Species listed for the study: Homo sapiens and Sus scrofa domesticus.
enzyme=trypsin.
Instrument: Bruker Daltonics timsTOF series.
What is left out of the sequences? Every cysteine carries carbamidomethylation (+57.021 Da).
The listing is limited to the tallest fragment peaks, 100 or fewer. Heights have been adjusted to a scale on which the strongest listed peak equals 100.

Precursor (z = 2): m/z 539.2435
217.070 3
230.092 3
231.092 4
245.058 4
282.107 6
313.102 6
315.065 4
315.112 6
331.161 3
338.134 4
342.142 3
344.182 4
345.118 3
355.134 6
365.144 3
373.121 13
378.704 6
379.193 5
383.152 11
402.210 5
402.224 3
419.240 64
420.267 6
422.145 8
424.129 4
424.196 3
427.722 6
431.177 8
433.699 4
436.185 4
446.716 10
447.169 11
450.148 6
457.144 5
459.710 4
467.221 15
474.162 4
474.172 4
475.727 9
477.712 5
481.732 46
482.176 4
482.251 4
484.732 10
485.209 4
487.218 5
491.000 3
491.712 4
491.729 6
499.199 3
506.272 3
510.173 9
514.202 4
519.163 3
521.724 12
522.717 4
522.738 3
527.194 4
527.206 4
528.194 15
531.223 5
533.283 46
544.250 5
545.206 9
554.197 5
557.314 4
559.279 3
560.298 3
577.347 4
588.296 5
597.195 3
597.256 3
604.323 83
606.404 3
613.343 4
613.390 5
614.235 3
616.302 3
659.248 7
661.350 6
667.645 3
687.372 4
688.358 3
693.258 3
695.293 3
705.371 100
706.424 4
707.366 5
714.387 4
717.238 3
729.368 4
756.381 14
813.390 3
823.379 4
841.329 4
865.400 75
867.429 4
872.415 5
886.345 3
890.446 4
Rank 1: DPCTANPFR 99%
Mods: only the fixed ones | Calculated mass: 1076.4709 Da | Bond coverage: 6 of 8 | Neutral mass: 1076.472 Da | Stretches of unproven order: P7-R9
Assignments: 344.182 is y6-H2O++ | 345.118 is a3+ | 373.121 is b3+ | 402.210 is y3-NH3+ | 419.240 is y3+ | 424.196 is y7-H2O++ | 447.169 is int. CTAN | 474.162 is b4+ | 481.732 is y8++ | 527.194 is b5-H2O+ | 533.283 is y4+ | 545.206 is b5+ | 604.323 is y5+ | 659.248 is b6+ | 705.371 is y6+ | 865.400 is y7+ | 886.345 is b8-NH3+